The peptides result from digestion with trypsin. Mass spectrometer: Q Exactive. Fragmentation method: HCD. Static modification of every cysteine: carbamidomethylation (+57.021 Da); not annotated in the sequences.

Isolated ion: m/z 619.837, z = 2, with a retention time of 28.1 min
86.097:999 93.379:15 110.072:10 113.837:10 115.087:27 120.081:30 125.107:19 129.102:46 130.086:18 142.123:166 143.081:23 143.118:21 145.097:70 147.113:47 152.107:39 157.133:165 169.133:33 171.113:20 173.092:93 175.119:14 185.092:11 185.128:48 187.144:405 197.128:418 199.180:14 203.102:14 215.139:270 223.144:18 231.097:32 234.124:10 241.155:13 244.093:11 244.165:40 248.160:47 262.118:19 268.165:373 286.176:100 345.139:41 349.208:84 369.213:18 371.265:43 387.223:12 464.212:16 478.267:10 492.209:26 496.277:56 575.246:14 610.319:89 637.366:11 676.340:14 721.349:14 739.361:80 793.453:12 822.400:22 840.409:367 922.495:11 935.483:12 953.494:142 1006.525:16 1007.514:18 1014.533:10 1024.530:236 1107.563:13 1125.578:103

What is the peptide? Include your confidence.
ITAITENFTTK (0.99)

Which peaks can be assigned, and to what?
- 86.10: immonium L/I
- 120.08: immonium F
- 129.10: y1-H2O
- 130.09: y1-NH3
- 145.10: int(TA-CO)
- 147.11: y1
- 157.13: int(AI-CO)
- 173.09: int(TA)
- 185.09: int(TT-H2O)
- 185.13: int(AI)
- 187.14: a2
- 197.13: b2-H2O
- 203.10: int(TT)
- 215.14: b2
- 231.10: int(TE)
- 234.12: int(NF-CO)
- 244.09: int(EN)
- 248.16: y2
- 262.12: int(NF)
- 268.17: b3-H2O
- 286.18: b3
- 345.14: int(TEN)
- 349.21: y3
- 387.22: int(TAIT)
- 464.21: int(NFTT)
- 478.27: y4-H2O
- 492.21: int(TENF)
- 496.28: y4
- 610.32: y5
- 721.35: y6-H2O
- 739.36: y6
- 822.40: y7-H2O
- 840.41: y7
- 935.48: y8-H2O
- 953.49: y8
- 1006.53: y9-H2O
- 1024.53: y9
- 1107.56: y10-H2O
- 1125.58: y10